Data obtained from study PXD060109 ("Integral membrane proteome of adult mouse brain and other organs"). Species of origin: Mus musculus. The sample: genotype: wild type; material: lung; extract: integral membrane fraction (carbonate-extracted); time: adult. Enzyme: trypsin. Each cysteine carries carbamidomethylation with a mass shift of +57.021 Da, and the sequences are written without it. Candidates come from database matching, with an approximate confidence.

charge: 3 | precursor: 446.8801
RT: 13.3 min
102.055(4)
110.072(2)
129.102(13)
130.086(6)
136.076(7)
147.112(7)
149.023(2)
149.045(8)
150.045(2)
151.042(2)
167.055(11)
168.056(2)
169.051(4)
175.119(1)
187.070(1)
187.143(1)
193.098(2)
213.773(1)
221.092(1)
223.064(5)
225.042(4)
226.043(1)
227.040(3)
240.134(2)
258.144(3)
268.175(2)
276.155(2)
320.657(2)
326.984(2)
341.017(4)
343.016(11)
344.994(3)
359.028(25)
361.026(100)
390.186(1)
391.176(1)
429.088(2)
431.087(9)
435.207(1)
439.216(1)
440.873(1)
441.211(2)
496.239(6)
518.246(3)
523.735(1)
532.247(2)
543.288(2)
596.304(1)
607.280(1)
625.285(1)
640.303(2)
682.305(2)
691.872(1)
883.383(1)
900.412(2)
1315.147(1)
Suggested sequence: KREENGEGYEK (prob. 99%)
Modifications: none
Elemental formula: C55H87N17O22
Theoretical neutral mass: 1337.6212 Da
Precursor mass error: -2.0 ppm
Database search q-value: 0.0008
Order not fixed by the main ion series: K1-E4
Fragment ions:
147.11  y1
276.16  y2
439.22  y3
496.24  y4
625.29  y5
682.31  y6
543.29  b4
900.41  b8
532.25  b9++
129.10  y1-H2O
130.09  y1-NH3
258.14  y2-H2O
607.28  y5-H2O
268.18  b2-NH3
640.30  b5-NH3
320.66  b5-NH3++
883.38  b8-NH3
523.74  b9-NH3++
440.87  p-H2O+++
441.21  p-NH3+++
102.06  Imm-E
136.08  Imm-Y